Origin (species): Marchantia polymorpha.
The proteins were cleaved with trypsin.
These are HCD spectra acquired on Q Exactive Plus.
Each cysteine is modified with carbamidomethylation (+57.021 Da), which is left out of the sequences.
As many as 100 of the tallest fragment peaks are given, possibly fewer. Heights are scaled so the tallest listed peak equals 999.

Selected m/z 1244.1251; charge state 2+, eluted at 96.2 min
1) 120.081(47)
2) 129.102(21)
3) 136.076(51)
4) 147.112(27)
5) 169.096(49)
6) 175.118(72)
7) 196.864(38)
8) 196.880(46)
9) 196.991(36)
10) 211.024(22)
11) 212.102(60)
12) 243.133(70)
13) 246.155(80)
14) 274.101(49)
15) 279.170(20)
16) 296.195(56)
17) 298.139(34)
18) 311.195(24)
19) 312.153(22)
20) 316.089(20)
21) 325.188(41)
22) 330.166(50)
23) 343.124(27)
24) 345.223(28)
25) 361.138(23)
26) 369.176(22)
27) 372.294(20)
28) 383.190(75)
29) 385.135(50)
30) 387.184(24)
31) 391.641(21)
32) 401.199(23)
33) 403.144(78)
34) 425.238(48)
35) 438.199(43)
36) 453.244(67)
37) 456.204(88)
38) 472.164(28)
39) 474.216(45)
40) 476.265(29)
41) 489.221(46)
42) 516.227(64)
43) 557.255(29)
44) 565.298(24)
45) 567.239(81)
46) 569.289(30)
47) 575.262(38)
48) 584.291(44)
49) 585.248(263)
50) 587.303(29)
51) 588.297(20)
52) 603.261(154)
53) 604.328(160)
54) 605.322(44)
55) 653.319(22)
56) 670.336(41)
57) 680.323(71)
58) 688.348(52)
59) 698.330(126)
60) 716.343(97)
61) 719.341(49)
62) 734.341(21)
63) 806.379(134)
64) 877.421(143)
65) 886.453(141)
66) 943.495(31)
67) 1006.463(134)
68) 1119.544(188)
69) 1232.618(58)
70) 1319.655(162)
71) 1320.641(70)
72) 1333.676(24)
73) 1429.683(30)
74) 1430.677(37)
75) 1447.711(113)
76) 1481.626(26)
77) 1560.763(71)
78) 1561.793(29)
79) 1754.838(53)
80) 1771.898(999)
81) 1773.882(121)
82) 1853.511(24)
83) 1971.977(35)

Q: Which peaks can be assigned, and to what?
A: 175.118 y1, 246.155 y2, 345.223 y3, 476.265 y4, 604.328 y6, 719.341 y7, 806.379 y8, 877.421 y9, 1006.463 y10, 1119.544 y11, 1232.618 y12, 1319.655 y13, 1447.711 y14, 1771.898 y17, 886.453 y17++, 243.133 b2, 330.166 b3, 401.199 b4, 516.227 b5, 603.261 b6, 716.343 b7, 587.303 y6-NH3, 1429.683 y14-H2O, 1430.677 y14-NH3, 312.153 b3-H2O, 383.190 b4-H2O, 585.248 b6-H2O, 698.330 b7-H2O, 575.262 a6, 688.348 a7, 212.102 internal-PN, 274.101 internal-SAD, 325.188 internal-IPN, 387.184 internal-ADSI, 403.144 internal-ESAD, 453.244 internal-PNLQ

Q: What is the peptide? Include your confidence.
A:
  IESADSIPNLQSILEASDGAMVAR (confidence 99%)

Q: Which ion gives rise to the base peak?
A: The ion at m/z 1771.898 is y17, corresponding to the last 17 residues (PNLQSILEASDGAMVAR), charge 1+.

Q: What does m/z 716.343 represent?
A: m/z 716.343 is identified as b7, representing the first 7 residues (IESADSI), charge 1+.

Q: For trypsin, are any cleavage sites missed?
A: None.

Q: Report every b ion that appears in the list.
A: b2, b3, b4, b5, b6 and b7.